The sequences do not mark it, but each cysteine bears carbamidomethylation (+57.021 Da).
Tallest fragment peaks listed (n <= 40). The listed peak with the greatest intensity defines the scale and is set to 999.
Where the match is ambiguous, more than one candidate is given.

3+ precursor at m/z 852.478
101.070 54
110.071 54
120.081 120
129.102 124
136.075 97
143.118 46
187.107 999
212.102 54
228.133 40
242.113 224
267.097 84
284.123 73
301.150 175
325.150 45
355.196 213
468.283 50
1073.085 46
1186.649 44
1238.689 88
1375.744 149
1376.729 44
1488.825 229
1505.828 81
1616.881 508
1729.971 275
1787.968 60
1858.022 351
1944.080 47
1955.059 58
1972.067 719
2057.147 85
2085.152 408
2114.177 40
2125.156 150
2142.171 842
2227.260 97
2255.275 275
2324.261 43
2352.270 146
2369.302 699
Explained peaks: 187.11: y2 | 301.15: y3 | 242.11: b2 | 355.20: b3 | 468.28: b4 | 1238.69: b10 | 1375.74: b11 | 1488.83: b12 | 1616.88: b13 | 1729.97: b14 | 1858.02: b15 | 1972.07: b16 | 2085.15: b17 | 2142.17: b18 | 2255.28: b19 | 2369.30: b20 | 284.12: y3-NH3 | 1955.06: b16-NH3 | 2125.16: b18-NH3 | 2352.27: b20-NH3 | 1944.08: a16 | 2057.15: a17 | 2114.18: a18 | 2227.26: a19 | 212.10: internal NP | 228.13: internal NL | 101.07: imm(Q) | 110.07: imm(H) | 120.08: imm(F)
What it could be: {"(+42.01)-AQILPIRFQEHLQLQNLGINPA": "99%"}
Modifications: acetylation on the N-terminus | Formula: C116H187N33O32 | Theoretical neutral mass: 2554.4020 Da | Explained intensity: 91% | Neutral mass: 2554.412 Da | Order not fixed by the main ion series: A1-Q2, P5-E10, P21-A22

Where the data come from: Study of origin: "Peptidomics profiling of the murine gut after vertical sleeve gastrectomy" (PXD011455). Taxonomy: Mus musculus. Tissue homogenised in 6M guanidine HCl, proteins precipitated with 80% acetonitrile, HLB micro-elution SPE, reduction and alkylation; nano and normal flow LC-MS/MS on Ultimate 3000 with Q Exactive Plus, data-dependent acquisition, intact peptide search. Prep note: protease digestion skipped.